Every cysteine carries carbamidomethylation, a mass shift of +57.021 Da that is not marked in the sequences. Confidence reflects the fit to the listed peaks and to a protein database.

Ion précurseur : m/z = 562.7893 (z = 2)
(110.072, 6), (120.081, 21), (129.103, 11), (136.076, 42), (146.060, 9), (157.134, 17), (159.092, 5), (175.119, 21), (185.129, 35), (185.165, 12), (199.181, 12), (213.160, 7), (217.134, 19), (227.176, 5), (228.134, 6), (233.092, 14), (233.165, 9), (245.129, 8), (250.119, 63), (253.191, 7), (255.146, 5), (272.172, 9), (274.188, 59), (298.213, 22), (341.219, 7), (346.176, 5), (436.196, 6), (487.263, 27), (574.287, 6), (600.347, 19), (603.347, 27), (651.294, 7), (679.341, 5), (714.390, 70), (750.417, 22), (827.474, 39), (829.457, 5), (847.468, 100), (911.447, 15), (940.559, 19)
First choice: NYPFTIDVR, 99%
Modifications: none; Molecular formula: C52H77N13O15; Theoretical neutral mass: 1123.5662 Da; Precursor mass error: -1.9 ppm; Backbone bonds with an ion: 5 of 8; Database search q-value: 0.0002; Protein match: Vesicle-fusing ATPase (TB927.1.1560, Q4GZ63); Precursor neutral mass: 1123.564 Da
Explained peaks:
(110.072, 6) ?, (120.081, 21) immonium F, (129.103, 11) ?, (136.076, 42) immonium Y, (146.060, 9) ?, (157.134, 17) ?, (159.092, 5) ?, (175.119, 21) y1, (185.129, 35) ?, (185.165, 12) ?, (199.181, 12) ?, (213.160, 7) ?, (217.134, 19) int(PF-CO), (227.176, 5) ?, (228.134, 6) ?, (233.092, 14) ?, (233.165, 9) ?, (245.129, 8) int(PF), (250.119, 63) a2, (253.191, 7) ?, (255.146, 5) ?, (272.172, 9) ?, (274.188, 59) y2, (298.213, 22) ?, (341.219, 7) ?, (346.176, 5) int(PFT), (436.196, 6) ?, (487.263, 27) ?, (574.287, 6) int(PFTID), (600.347, 19) ?, (603.347, 27) y5, (651.294, 7) ?, (679.341, 5) ?, (714.390, 70) ?, (750.417, 22) y6, (827.474, 39) ?, (829.457, 5) y7-H2O, (847.468, 100) y7, (911.447, 15) ?, (940.559, 19) ?

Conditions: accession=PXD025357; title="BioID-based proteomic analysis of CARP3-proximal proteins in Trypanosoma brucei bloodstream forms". Sample organism: Trypanosoma brucei. The sample: material: cells; time: bloodstream form. Proteolytic enzyme: trypsin. Measurements were performed with Q Exactive as the instrument. Where isotope peaks gave a fragment's charge, it was converted to its singly charged m/z.